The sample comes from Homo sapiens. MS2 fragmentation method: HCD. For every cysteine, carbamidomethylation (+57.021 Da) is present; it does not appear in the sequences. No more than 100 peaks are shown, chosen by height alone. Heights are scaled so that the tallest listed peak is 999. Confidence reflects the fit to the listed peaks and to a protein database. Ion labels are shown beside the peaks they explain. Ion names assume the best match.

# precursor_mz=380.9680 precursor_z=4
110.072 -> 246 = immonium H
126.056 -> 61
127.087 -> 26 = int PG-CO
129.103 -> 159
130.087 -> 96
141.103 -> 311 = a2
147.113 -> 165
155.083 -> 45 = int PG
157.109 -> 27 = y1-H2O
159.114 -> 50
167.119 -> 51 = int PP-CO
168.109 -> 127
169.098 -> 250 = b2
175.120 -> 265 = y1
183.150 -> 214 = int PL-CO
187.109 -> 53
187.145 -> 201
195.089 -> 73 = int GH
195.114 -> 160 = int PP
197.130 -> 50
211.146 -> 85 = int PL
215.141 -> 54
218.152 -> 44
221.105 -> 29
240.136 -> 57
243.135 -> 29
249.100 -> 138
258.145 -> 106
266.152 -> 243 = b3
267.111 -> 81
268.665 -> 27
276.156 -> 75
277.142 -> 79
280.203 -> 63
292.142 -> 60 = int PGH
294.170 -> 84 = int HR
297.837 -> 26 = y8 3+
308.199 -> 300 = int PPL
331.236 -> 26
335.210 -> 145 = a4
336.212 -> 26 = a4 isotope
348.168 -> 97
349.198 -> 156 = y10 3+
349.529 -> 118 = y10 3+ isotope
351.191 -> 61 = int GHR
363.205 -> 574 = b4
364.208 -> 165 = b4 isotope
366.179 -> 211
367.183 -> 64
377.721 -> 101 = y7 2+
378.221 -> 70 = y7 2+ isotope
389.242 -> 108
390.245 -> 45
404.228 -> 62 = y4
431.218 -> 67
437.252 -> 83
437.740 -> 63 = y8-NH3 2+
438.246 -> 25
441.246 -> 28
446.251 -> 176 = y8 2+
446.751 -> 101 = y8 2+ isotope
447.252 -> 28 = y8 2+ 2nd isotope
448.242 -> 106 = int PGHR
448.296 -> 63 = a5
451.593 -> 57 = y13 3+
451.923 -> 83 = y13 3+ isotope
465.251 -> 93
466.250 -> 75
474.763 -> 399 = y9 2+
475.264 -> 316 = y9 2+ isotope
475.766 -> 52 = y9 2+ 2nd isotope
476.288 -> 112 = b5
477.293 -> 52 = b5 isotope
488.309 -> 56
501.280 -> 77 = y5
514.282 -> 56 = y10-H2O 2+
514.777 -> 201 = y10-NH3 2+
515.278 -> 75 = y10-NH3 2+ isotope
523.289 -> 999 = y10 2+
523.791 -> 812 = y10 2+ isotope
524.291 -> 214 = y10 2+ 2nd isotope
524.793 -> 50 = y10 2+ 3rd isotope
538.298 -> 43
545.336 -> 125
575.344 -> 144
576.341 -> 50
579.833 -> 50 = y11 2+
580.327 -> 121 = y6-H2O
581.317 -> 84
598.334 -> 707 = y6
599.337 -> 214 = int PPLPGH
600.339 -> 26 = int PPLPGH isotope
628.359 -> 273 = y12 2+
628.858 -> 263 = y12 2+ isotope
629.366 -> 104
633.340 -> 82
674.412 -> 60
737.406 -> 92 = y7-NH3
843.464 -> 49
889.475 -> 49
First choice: PAPPLPGHRPPGTAR - 99%
Calculated monoisotopic mass: 1519.8372 Da
Mass error: +3.8 ppm
Cleavages seen: 11 of 14
Organism: Homo sapiens
Measured neutral mass: 1519.843 Da